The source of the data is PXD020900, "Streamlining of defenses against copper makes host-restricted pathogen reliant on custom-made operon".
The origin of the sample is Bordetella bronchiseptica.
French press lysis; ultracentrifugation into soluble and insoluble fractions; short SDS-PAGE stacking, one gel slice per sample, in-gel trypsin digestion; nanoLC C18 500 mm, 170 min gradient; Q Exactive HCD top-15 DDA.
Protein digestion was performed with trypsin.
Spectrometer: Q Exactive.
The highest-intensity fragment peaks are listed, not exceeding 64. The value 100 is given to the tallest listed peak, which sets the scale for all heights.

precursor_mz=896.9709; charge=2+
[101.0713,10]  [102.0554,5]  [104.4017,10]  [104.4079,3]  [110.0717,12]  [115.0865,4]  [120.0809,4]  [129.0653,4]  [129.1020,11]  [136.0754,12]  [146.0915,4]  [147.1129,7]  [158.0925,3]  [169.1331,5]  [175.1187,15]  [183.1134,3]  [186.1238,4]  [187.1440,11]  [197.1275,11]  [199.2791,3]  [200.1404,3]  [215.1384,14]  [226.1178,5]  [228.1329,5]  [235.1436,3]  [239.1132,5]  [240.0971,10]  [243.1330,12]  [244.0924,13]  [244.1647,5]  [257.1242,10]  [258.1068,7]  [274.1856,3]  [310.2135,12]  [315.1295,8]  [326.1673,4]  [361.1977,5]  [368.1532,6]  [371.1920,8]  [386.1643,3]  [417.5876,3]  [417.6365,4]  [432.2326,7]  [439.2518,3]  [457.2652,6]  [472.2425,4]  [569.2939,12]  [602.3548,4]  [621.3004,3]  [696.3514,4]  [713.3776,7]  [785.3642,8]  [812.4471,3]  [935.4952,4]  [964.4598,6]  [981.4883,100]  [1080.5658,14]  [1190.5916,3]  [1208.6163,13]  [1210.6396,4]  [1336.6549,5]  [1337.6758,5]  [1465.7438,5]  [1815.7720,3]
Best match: LTLEQQVPVSEHAWR
Confidence: 99%
Modified residues: none
Calculated monoisotopic mass: 1791.9268 Da
Error: +0.3 ppm
Backbone bonds with an ion: 10 of 14
Precursor neutral mass: 1791.927 Da
Residues the ladder does not order: L1-T2, L3-E4, P8-V9, S10-E11
Fragment assignments: 175.1187 -> y1, 361.1977 -> y2, 432.2326 -> y3, 569.2939 -> y4, 785.3642 -> y6, 981.4883 -> y8, 1080.5658 -> y9, 1208.6163 -> y10, 1336.6549 -> y11, 215.1384 -> b2, 457.2652 -> b4, 713.3776 -> b6, 812.4471 -> b7, 158.0925 -> y1-NH3, 964.4598 -> y8-NH3, 1190.5916 -> y10-H2O, 197.1275 -> b2-H2O, 310.2135 -> b3-H2O, 439.2518 -> b4-H2O, 696.3514 -> b6-NH3, 187.1440 -> a2, 200.1404 -> internal QV-CO, 228.1329 -> internal QV, 240.0971 -> internal EQ-H2O, 243.1330 -> internal LE, 257.1242 -> internal QQ, 258.1068 -> internal EQ, 368.1532 -> internal EQQ-H2O, 371.1920 -> internal LEQ, 386.1643 -> internal EQQ, 472.2425 -> internal TLEQ, 621.3004 -> internal PVSEHA, 101.0713 -> imm. Q, 102.0554 -> imm. E, 110.0717 -> imm. H